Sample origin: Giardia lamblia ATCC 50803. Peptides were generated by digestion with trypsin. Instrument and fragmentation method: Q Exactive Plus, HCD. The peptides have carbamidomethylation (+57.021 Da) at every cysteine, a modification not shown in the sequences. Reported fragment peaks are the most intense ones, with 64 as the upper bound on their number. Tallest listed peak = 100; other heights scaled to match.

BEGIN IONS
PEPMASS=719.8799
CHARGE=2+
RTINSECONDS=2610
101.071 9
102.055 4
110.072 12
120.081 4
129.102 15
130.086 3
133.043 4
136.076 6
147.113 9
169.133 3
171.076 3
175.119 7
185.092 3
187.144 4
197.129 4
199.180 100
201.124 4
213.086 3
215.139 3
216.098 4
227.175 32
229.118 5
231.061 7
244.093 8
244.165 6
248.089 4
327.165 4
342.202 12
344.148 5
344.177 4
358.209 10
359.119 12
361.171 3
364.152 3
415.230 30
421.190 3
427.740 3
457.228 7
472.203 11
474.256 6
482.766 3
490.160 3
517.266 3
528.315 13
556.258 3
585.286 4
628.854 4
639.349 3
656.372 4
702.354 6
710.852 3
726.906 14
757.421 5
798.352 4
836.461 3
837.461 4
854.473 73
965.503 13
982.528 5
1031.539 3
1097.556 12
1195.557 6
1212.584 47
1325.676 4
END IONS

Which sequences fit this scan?
IIDDQPTQLGPNK (confidence 99%)

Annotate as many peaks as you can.
101.071	imm. Q
129.102	y1-H2O
130.086	y1-NH3
147.113	y1
199.180	a2
201.124	internal ID-CO
216.098	internal DQ-CO
227.175	b2
229.118	internal ID
231.061	internal DD
244.093	internal DQ
327.165	internal QPT
342.202	b3
344.148	internal IDD
358.209	y3
359.119	internal DDQ
415.230	y4
427.740	y8²⁺
457.228	b4
472.203	internal IDDQ
482.766	y9-H2O²⁺
528.315	y5
585.286	b5
639.349	y6-NH3
656.372	y6
757.421	y7
836.461	y8-H2O
854.473	y8
965.503	y9-NH3
982.528	y9
1097.556	y10
1195.557	y11-NH3
1212.584	y11
1325.676	y12

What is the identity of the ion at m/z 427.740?
mz=427.740; ion=y8²⁺; description=the last 8 residues (PTQLGPNK), charge 2+